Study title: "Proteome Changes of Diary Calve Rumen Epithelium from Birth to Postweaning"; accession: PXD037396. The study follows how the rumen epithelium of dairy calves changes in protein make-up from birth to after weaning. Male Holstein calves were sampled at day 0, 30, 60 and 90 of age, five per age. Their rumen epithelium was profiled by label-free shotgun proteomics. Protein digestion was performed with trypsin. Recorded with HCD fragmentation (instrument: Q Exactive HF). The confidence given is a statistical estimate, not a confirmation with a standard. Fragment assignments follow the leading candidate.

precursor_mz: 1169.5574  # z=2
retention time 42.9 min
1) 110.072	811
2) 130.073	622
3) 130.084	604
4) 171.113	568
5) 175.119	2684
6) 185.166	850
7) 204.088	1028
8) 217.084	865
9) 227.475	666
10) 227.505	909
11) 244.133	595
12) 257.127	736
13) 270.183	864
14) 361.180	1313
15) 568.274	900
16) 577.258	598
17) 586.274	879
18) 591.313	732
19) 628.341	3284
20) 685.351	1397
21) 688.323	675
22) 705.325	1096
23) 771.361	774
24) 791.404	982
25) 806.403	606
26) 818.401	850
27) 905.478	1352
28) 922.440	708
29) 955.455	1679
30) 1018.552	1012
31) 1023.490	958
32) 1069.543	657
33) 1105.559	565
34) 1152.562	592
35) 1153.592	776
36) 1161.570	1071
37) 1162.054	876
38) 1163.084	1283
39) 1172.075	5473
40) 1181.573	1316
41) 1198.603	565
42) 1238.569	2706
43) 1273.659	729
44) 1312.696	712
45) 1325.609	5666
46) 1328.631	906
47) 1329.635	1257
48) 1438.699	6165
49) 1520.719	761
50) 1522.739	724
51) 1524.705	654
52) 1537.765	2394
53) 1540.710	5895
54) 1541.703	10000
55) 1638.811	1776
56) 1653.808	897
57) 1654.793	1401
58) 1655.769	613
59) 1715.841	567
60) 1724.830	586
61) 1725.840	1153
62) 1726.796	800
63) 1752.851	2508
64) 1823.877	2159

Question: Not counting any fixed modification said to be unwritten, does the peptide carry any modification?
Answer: No modifications to list.

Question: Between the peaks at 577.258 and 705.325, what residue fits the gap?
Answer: Subtraction gives 128.067, which matches the residue mass of glutamine (Q) (128.059).

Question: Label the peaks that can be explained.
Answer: 175.119 = y_1 +R, 361.180 = y_3 +AD, 577.258 = y_5 +TD, 705.325 = y_6 +Q, 818.401 = y_7 +L, 955.455 = y_8 +H, 1328.631 = y_11 +MEI, 1540.710 = y_13 +PD, 1653.808 = y_14 +L, 1724.830 = y_15 +A, 685.351 = b_7, 1520.719 = b_14, 185.166 = a_2, 257.127 = int. GQA, 110.072 = immonium H, 1329.635 = y_11+i, 1541.703 = y_13+i, 1725.840 = y_15+i

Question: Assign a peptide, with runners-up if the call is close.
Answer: {"LVSEGQALPDMEIHLQTDADR": "90%"}

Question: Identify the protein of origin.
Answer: Heat shock protein 75 kDa, mitochondrial (TRAP1, Q2TBI4), residues 130 to 150.

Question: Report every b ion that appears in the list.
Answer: b7 and b14.